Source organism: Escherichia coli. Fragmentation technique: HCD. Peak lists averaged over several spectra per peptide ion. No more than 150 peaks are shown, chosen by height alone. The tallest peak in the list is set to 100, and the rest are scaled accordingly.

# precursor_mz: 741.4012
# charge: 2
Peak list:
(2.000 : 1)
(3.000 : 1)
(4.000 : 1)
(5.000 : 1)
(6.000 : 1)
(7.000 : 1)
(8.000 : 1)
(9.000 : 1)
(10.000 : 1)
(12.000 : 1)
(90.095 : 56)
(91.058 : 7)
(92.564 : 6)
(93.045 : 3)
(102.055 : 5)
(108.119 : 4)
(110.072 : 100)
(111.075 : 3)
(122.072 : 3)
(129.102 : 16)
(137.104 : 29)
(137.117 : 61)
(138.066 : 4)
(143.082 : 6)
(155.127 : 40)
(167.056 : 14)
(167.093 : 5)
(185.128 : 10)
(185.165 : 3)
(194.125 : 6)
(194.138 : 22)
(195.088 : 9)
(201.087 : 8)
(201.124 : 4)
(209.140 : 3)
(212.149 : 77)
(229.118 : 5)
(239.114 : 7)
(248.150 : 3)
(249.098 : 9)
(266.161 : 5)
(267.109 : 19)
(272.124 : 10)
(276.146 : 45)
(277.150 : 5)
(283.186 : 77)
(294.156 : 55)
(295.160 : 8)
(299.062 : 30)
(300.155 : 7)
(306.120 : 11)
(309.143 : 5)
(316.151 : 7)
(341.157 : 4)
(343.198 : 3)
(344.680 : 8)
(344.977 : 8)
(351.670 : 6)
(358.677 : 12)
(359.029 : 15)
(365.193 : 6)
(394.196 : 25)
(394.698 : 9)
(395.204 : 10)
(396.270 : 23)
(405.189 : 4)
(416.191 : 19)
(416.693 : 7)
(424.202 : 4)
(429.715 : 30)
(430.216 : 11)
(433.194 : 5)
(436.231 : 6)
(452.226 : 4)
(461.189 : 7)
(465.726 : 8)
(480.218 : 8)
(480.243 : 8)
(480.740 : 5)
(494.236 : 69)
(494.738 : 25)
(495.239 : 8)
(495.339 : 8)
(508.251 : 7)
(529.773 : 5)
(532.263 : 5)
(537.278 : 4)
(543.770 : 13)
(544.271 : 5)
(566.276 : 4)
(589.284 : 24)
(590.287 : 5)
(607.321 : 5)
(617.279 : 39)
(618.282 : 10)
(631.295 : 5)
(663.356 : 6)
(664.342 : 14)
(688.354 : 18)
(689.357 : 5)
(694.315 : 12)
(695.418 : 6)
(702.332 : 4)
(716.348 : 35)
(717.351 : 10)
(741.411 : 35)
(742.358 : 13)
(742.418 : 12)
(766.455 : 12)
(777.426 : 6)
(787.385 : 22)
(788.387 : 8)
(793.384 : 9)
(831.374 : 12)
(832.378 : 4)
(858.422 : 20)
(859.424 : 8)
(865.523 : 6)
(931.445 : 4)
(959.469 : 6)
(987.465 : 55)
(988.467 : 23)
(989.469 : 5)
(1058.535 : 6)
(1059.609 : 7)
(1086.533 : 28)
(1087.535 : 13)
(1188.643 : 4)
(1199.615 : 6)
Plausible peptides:
1. GVHEGHVAAEVIAGK(+8) - 0.99
Mods: a heavy SILAC label on K15 | Elemental formula: C58[13C]6H104N18[15N]2O20 | Calculated monoisotopic mass: 1480.7878 Da | Intensity explained: 76% | Cleavages seen: 13 of 14
Annotated peaks: 110.072 -> Imm-H, 212.149 -> y(2), 283.186 -> y(3), 494.236 -> b(10)^2, 137.117 -> y(1)-H2O, 294.156 -> b(3), 987.465 -> b(10), 276.146 -> b(3)-H2O, 155.127 -> y(1), 617.279 -> b(6), 741.411 -> prec^2, 716.348 -> b(7), 429.715 -> b(9)^2, 1086.533 -> b(11), 494.738 -> b(10)^2 isotope, 394.196 -> b(8)^2, 589.284 -> a(6), 396.270 -> y(4), 988.467 -> b(10) isotope, 787.385 -> b(8), 194.138 -> y(2)-H2O, 858.422 -> b(9), 267.109 -> HE internal, 688.354 -> a(7), 129.102 -> a(2), 664.342 -> b(14)^2, 1087.535 -> b(11) isotope, 543.770 -> b(11)^2, 358.677 -> b(7)^2, 766.455 -> y(8), 430.216 -> b(9)^2 isotope, 185.128 -> IA internal, 618.282 -> b(6) isotope, 272.124 -> AAE internal, 717.351 -> b(7) isotope, 195.088 -> GH internal, 249.098 -> HE-H2O internal, 394.698 -> b(8)^2 isotope, 480.218 -> b(5), 495.239 -> b(10)^2 2nd isotope, 201.087 -> AE internal, 295.160 -> b(3) isotope, 788.387 -> b(8) isotope, 495.339 -> y(5), 859.424 -> b(9) isotope, 300.155 -> AEV internal, 239.114 -> HE-CO internal, 461.189 -> HEGH internal, 1059.609 -> y(11), 663.356 -> y(13)^2, 143.082 -> AA internal, 1199.615 -> b(12), 1058.535 -> a(11), 959.469 -> a(10), 365.193 -> GHVA internal, 695.418 -> y(7), 865.523 -> y(9), 689.357 -> a(7) isotope, 229.118 -> EV internal, 590.287 -> a(6) isotope, 544.271 -> b(11)^2 isotope, 989.469 -> b(10) 2nd isotope, 102.055 -> Imm-E, 277.150 -> b(3)-H2O isotope, 167.093 -> GH-CO internal, 266.161 -> a(3), 405.189 -> b(4)-H2O, 1188.643 -> y(12), 201.124 -> EV-CO internal, 452.226 -> a(5), 111.075 -> Imm-H isotope